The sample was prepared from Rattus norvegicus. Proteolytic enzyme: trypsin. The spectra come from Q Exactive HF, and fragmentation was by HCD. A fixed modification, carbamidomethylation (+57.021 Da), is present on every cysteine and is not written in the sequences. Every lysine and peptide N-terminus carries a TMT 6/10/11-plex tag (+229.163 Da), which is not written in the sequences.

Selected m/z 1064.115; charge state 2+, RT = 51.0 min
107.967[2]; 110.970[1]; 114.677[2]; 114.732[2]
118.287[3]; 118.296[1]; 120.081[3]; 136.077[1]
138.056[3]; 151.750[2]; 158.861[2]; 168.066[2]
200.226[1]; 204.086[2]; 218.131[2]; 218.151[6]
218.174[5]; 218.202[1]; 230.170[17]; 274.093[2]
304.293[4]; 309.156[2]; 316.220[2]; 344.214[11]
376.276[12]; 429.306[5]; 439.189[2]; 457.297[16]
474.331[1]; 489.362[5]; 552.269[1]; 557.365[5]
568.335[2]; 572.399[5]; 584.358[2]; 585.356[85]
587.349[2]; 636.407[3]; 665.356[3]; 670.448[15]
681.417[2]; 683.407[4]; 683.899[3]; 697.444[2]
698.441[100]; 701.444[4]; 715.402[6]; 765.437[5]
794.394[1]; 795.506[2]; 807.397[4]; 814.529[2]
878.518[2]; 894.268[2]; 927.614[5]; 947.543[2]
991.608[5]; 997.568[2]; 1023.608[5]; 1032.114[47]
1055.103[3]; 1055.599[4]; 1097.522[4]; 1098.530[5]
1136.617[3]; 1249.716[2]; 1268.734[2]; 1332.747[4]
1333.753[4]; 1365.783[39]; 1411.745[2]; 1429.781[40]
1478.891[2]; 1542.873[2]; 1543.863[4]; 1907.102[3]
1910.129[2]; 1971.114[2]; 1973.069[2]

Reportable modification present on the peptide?
Yes. To report: oxidation on M12.

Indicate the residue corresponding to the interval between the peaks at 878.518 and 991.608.
That is a gap of 113.090, so it matches leucine or isoleucine (L/I) (residue mass 113.084).

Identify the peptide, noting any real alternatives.
#1 NLQIPPEDLIEM[+15.9949]LK: secure

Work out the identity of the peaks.
whole tag 230.170
a1 316.220
b1 344.214
y1 376.276
a2 429.306
b2 457.297
y2 489.362
internal PPEDL 552.269
a3 557.365
b3-NH3 568.335
y3-CH4SO 572.399
b3 585.356
y3 636.407
internal PPEDLI 665.356
a4 670.448
b4-NH3 681.417
b4 698.441
y4-CH4SO 701.444
y10++ 715.402
y4 765.437
b5 795.506
y5-CH4SO 814.529
y5 878.518
y6-CH4SO 927.614
y6 991.608
prec-CH4SO++ 1032.114
prec-H2O++ 1055.103
prec-NH3++ 1055.599
b8 1136.617
b9 1249.716
y9-CH4SO 1268.734
y9 1332.747
y9 M+1 1333.753
y10-CH4SO 1365.783
y10 1429.781
y11 1542.873
y11 M+1 1543.863

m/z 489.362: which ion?
Peak m/z 489.362 -> y2: the last 2 residues (LK), charge 1+.